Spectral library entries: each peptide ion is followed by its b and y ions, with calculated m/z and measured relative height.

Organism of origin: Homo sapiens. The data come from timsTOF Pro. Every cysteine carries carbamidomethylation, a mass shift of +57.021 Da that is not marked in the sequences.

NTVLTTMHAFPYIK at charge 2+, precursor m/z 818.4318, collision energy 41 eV
• Masse 315.166, Int. 100 "b3"
• Masse 260.197, Int. 84 "y2"
• Masse 428.250, Int. 74 "b4"
• Masse 1208.613, Int. 72 "y10"
• Masse 520.313, Int. 70 "y4"
• Masse 1107.566, Int. 65 "y9"
• Masse 875.477, Int. 58 "y7"
• Masse 738.419, Int. 56 "y6"
• Masse 630.346, Int. 52 "b6"
• Masse 1006.518, Int. 52 "y8"
• Masse 1116.551, Int. 43 "b10"
• Masse 1489.751, Int. 38 "b13"
• Masse 667.381, Int. 20 "y5"

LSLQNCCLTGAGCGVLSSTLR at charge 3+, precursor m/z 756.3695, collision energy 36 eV
• Masse 676.399, Int. 100 "y6"
• Masse 476.283, Int. 64 "y4"
• Masse 876.370, Int. 38 "b7"
• Masse 563.315, Int. 37 "y5"
• Masse 496.763, Int. 32 "y9(2+)"
• Masse 1177.599, Int. 31 "y12"
• Masse 1391.731, Int. 27 "y14"
• Masse 389.251, Int. 27 "y3"
• Masse 1147.523, Int. 23 "b10"
• Masse 696.369, Int. 20 "y14(2+)"
• Masse 832.489, Int. 19 "y8"
• Masse 776.385, Int. 19 "y15(2+)"
• Masse 992.519, Int. 18 "y9"
• Masse 716.340, Int. 17 "b6"
• Masse 589.303, Int. 16 "y12(2+)"
• Masse 442.266, Int. 16 "b4"
• Masse 1492.634, Int. 16 "b14"
• Masse 775.467, Int. 15 "y7"
• Masse 525.274, Int. 14 "y10(2+)"
• Masse 556.309, Int. 13 "b5"
• Masse 1049.541, Int. 12 "y10"
• Masse 1120.578, Int. 11 "y11"
• Masse 989.454, Int. 10 "b8"
• Masse 1278.647, Int. 9 "y13"
• Masse 639.827, Int. 9 "y13(2+)"
• Masse 913.421, Int. 2 "y17(2+)"

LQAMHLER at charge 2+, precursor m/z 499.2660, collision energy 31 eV
• Masse 756.382, Int. 100 "y6"
• Masse 685.345, Int. 99 "y5"
• Masse 313.187, Int. 97 "b3"
• Masse 581.286, Int. 57 "b5"
• Masse 884.441, Int. 57 "y7"
• Masse 554.305, Int. 51 "y4"
• Masse 417.246, Int. 51 "y3"

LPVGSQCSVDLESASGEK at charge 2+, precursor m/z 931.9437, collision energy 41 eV
• Masse 820.405, Int. 100 "y8"
• Masse 1281.563, Int. 89 "y12"
• Masse 707.321, Int. 78 "y7"
• Masse 582.325, Int. 73 "b6"
• Masse 578.278, Int. 72 "y6"
• Masse 1034.500, Int. 64 "y10"
• Masse 420.209, Int. 60 "y4"
• Masse 1043.483, Int. 60 "b10"
• Masse 935.432, Int. 54 "y9"

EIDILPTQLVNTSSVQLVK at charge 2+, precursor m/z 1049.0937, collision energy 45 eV
• Masse 1074.615, Int. 100 "y10"
• Masse 584.329, Int. 81 "b5"
• Masse 471.245, Int. 78 "b4"
• Masse 487.324, Int. 78 "y4"
• Masse 760.456, Int. 77 "y7"
• Masse 861.504, Int. 65 "y8"
• Masse 1513.858, Int. 59 "y14"
• Masse 910.488, Int. 47 "b8"
• Masse 1424.763, Int. 39 "b13"
• Masse 1626.943, Int. 37 "y15"
• Masse 1023.572, Int. 34 "b9"
• Masse 358.161, Int. 31 "b3"
• Masse 975.547, Int. 24 "y9"

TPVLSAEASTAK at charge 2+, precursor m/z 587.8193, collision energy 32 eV
• Masse 411.260, Int. 100 "b4"
• Masse 877.463, Int. 95 "y9"
• Masse 477.267, Int. 90 "y5"
• Masse 569.329, Int. 88 "b6"
• Masse 764.378, Int. 78 "y8"
• Masse 976.531, Int. 61 "y10"
• Masse 406.230, Int. 45 "y4"
• Masse 677.346, Int. 45 "y7"
• Masse 298.176, Int. 27 "b3"

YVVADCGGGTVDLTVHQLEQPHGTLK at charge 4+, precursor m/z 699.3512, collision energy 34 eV
• Masse 1150.621, Int. 100 "y10"
• Masse 433.245, Int. 79 "b4"
• Masse 362.207, Int. 64 "b3"
• Masse 652.378, Int. 64 "y6"
• Masse 958.515, Int. 61 "y17(2+)"
• Masse 555.325, Int. 47 "y5"
• Masse 780.436, Int. 47 "y7"
• Masse 548.271, Int. 39 "b5"
• Masse 1044.048, Int. 28 "y20(2+)"
• Masse 980.414, Int. 8 "b10"
• Masse 1015.537, Int. 8 "y19(2+)"

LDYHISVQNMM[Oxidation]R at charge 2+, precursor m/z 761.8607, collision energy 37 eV
• Masse 642.325, Int. 100 "b5"
• Masse 567.238, Int. 98 "y4"
• Masse 794.365, Int. 87 "y6"
• Masse 994.481, Int. 70 "y8"
• Masse 881.397, Int. 58 "y7"
• Masse 695.296, Int. 57 "y5"
• Masse 529.241, Int. 50 "b4"
• Masse 729.357, Int. 23 "b6"
• Masse 828.425, Int. 19 "b7"

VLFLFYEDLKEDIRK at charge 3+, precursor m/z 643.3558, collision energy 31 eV
• Masse 416.298, Int. 100 "y3"
• Masse 728.378, Int. 76 "y11(2+)"
• Masse 783.444, Int. 56 "b6"
• Masse 654.843, Int. 53 "y10(2+)"
• Masse 1308.679, Int. 53 "y10"
• Masse 901.547, Int. 50 "y7"
• Masse 858.454, Int. 49 "y13(2+)"
• Masse 784.920, Int. 48 "y12(2+)"
• Masse 660.367, Int. 41 "y5"
• Masse 1016.573, Int. 38 "y8"
• Masse 788.462, Int. 11 "y6"
• Masse 1145.616, Int. 7 "y9"

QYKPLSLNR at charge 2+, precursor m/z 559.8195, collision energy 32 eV
• Masse 699.415, Int. 100 "y6"
• Masse 827.510, Int. 42 "y7"
• Masse 602.362, Int. 35 "y5"
• Masse 990.573, Int. 23 "y8"
• Masse 489.278, Int. 19 "y4"

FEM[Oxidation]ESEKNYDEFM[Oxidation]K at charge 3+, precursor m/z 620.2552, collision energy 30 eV
• Masse 856.826, Int. 100 "b13(2+)"
• Masse 570.259, Int. 89 "y4"
• Masse 653.785, Int. 83 "y10(2+)"
• Masse 294.148, Int. 69 "y2"
• Masse 545.747, Int. 69 "y8(2+)"
• Masse 848.349, Int. 65 "y6"
• Masse 783.309, Int. 63 "b12(2+)"
• Masse 1011.409, Int. 55 "b8"
• Masse 962.392, Int. 53 "y7"
• Masse 718.306, Int. 51 "y11(2+)"
• Masse 424.154, Int. 48 "b3"
• Masse 685.286, Int. 43 "y5"
• Masse 1289.499, Int. 39 "b10"
• Masse 897.366, Int. 37 "b7"
• Masse 553.196, Int. 31 "b4"
• Masse 769.271, Int. 25 "b6"

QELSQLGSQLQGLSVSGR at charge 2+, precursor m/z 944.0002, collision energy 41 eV
• Masse 1188.633, Int. 100 "y12"
• Masse 1469.759, Int. 72 "b14"
• Masse 756.389, Int. 68 "b7"
• Masse 675.378, Int. 67 "y7"
• Masse 1516.808, Int. 50 "y15"
• Masse 371.193, Int. 46 "b3"
• Masse 586.283, Int. 46 "b5"
• Masse 258.108, Int. 45 "b2"
• Masse 505.273, Int. 41 "y5"
• Masse 418.241, Int. 39 "y4"
• Masse 319.172, Int. 38 "y3"
• Masse 699.367, Int. 34 "b6"
• Masse 1212.622, Int. 30 "b11"
• Masse 803.437, Int. 24 "y8"
• Masse 1044.580, Int. 23 "y10"
• Masse 458.225, Int. 20 "b4"
• Masse 1301.717, Int. 19 "y13"
• Masse 971.479, Int. 16 "b9"

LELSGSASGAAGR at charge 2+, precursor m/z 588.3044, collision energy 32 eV
• Masse 733.359, Int. 100 "y9"
• Masse 232.140, Int. 68 "y2"
• Masse 589.305, Int. 65 "y7"
• Masse 303.178, Int. 58 "y3"
• Masse 873.431, Int. 50 "b10"
• Masse 518.268, Int. 47 "y6"
• Masse 820.391, Int. 47 "y10"
• Masse 676.337, Int. 41 "y8"
• Masse 933.475, Int. 38 "y11"